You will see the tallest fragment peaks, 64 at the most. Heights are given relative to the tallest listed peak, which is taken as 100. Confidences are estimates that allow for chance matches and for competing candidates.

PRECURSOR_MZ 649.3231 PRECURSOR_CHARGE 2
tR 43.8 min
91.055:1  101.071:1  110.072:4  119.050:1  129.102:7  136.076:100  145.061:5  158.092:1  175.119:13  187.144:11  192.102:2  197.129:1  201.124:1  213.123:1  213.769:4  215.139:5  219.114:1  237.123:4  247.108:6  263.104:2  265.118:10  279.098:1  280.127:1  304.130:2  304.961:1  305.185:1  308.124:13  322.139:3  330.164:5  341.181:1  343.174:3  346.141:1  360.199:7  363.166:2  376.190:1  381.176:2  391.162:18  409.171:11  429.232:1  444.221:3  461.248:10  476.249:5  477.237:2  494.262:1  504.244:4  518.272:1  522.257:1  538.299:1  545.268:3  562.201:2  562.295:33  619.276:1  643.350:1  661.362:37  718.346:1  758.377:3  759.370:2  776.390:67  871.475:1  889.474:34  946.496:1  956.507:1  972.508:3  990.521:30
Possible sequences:
#1 SGYTLDVTTGQR, probability 0.99
Formula: C54H88N16O21; Calculated mass: 1296.6310 Da; Mass error: +0.5 ppm; Bond coverage: 9 of 11; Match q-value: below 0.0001; Species: Dreissena polymorpha; Precursor neutral mass: 1296.632 Da
Ion assignments: 136.08 [Y immonium], 776.39 [y7+], 661.36 [y6+], 889.47 [y8+], 562.30 [y5+], 990.52 [y9+], 391.16 [b4-H2O+], 175.12 [y1+], 308.12 [b3+], 409.17 [b4+], 187.14 [internal-TL-CO], 265.12 [internal-YT], 461.25 [y4+], 360.20 [y3+], 247.11 [internal-YT-H2O], 215.14 [internal-TL], 330.16 [internal-TLD], 145.06 [b2+], 504.24 [b5-H2O+], 237.12 [internal-YT-CO], 444.22 [y4-NH3+], 322.14 [internal-GYT], 972.51 [y9-H2O+], 758.38 [y7-H2O+], 545.27 [y5-NH3+], 343.17 [y3-NH3+], 304.13 [internal-GYT-H2O], 381.18 [a4+], 759.37 [y7-NH3+], 158.09 [y1-NH3+], 429.23 [internal-TLDV], 619.28 [b6-H2O+], 101.07 [Q immonium], 522.26 [b5+], 201.12 [internal-VT], 197.13 [internal-TL-H2O], 643.35 [y6-H2O+], 280.13 [a3+], 718.35 [b7-H2O+], 494.26 [a5+]

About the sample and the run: The sample originates from Dreissena polymorpha. The peptides result from digestion with trypsin. MS/MS acquired on Q Exactive HF.